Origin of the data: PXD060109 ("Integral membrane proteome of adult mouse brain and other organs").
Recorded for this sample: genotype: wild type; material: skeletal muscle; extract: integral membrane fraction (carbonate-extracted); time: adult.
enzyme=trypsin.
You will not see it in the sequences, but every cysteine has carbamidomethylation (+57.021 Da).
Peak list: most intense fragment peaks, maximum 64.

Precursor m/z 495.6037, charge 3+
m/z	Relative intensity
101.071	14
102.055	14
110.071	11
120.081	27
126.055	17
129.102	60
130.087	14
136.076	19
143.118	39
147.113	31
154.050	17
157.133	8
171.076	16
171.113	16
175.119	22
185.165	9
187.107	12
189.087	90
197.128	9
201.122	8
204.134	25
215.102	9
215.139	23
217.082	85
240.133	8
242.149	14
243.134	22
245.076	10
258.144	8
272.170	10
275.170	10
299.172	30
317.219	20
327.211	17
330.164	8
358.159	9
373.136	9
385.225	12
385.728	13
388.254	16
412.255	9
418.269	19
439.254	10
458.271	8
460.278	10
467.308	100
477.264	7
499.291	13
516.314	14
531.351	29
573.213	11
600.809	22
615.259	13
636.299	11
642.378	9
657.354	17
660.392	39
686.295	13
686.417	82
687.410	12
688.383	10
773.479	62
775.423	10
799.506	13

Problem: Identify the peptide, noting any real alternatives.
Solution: IEDEQAIGIQLQK (prob. 0.99)

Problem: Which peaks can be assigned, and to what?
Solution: 101.071 (immonium Q), 102.055 (immonium E), 129.102 (y1-H2O), 130.087 (y1-NH3), 147.113 (y1), 215.139 (a2), 242.149 (AIG internal), 243.134 (b2), 258.144 (y2-NH3), 275.170 (y2), 299.172 (GIQ internal), 330.164 (a3), 358.159 (b3), 373.136 (DEQ internal), 388.254 (y3), 412.255 (IGIQ internal), 499.291 (y4-NH3), 516.314 (y4), 615.259 (b5), 686.295 (b6), 686.417 (y6), 799.506 (y7)

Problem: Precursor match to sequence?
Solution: The theoretical value, m/z 495.6034, yields a relative error of +0.7 ppm.

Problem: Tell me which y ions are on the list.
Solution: y1, y2, y3, y4, y6 and y7.

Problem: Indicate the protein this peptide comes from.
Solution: Myosin-2 (Myh2, G3UW82), residues 1101 to 1113.